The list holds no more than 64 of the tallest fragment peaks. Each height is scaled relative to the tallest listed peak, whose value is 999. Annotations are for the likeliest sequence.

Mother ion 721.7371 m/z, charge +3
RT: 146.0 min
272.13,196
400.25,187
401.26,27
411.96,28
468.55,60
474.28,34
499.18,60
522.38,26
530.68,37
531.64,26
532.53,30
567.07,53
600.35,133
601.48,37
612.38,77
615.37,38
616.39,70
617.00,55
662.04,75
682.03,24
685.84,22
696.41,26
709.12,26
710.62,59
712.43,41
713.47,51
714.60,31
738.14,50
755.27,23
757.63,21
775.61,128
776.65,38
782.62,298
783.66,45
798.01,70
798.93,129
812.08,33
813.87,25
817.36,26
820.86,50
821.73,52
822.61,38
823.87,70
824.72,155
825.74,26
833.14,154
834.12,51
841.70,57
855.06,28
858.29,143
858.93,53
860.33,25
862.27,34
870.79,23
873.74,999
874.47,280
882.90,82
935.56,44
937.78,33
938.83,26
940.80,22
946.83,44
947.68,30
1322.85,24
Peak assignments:
272.13: y2
400.25: y3
600.35: y5
713.47: y6
820.86: y14²⁺
935.56: b6
612.38: b8²⁺
1322.85: b9
782.62: b11²⁺
833.14: b12²⁺
882.90: b13²⁺
696.41: y6-NH3
873.74: b13-H2O²⁺
401.26: y3 13C
601.48: y5 13C
Best match: [TMTpro]-FAADLLQC[Carbamidomethyl]VQLTVQPR (confidence 0.99)
PTMs: a TMTpro tag on the N-terminus and carbamidomethylation on C8; Theoretical neutral mass: 2162.1842 Da; Precursor mass error: +2.4 ppm; Protein: Plexin-A1 (PLXNA1, Q9UIW2); Residues: 556-571; Neutral mass: 2162.189 Da; Order taken from the database: F1-A2, A3-L6, Q7-C8, P15-R16

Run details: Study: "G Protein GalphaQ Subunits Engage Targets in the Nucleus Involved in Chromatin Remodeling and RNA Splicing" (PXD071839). Organism(s): Homo sapiens. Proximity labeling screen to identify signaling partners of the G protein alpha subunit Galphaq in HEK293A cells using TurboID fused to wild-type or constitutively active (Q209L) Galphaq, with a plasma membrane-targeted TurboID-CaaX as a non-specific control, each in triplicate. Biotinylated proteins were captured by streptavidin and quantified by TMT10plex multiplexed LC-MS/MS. The proteins underwent trypsin digestion. Measured on Orbitrap Fusion (CID). The fragment scans are low resolution (about ±0.5 m/z).